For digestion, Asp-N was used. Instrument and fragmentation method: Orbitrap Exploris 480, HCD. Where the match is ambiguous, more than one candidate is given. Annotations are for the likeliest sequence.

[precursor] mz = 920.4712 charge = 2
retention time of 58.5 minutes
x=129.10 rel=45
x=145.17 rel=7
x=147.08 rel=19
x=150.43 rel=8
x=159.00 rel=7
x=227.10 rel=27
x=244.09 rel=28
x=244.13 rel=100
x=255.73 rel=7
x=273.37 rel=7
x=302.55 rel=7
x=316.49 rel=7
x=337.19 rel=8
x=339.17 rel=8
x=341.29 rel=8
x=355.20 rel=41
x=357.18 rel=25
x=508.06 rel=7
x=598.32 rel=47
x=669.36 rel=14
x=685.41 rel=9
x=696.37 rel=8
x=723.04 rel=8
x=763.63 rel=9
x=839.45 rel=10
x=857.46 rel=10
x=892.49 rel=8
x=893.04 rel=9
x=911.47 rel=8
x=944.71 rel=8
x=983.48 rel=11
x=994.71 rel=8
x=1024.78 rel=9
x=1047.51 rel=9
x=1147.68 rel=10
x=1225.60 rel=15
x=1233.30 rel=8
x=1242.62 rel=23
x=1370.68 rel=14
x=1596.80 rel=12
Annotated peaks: 147.08 is y1 +Q | 244.13 is y2 +P | 598.32 is y5 +PEK | 669.36 is y6 +A | 983.48 is y9 +NEA | 1370.68 is y12 +C(+57.02)KV | 244.09 is b2 +EN | 357.18 is b3 +L | 857.46 is b7 | 1242.62 is b11 | 1596.80 is b14 +PEK | 227.10 is y2-NH3 | 355.20 is y3-NH3 | 339.17 is b3-H2O | 839.45 is b7-H2O | 1225.60 is b11-NH3 | 911.47 is precursor-H2O^2
Likeliest peptide: ENLLC(+57.02)KVNEAAPEKPQ - near certain, 99%
Modified residues: carbamidomethylation on C5
Formula: C78H130N22O27S
Calculated mass: 1838.9196 Da
Matched intensity: 65%
Bonds covered: 8 of 15
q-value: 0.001
Observed mass: 1838.928 Da
Order not shown by the fragments: E1-N2, C5-V7, N8-A10, P12-K14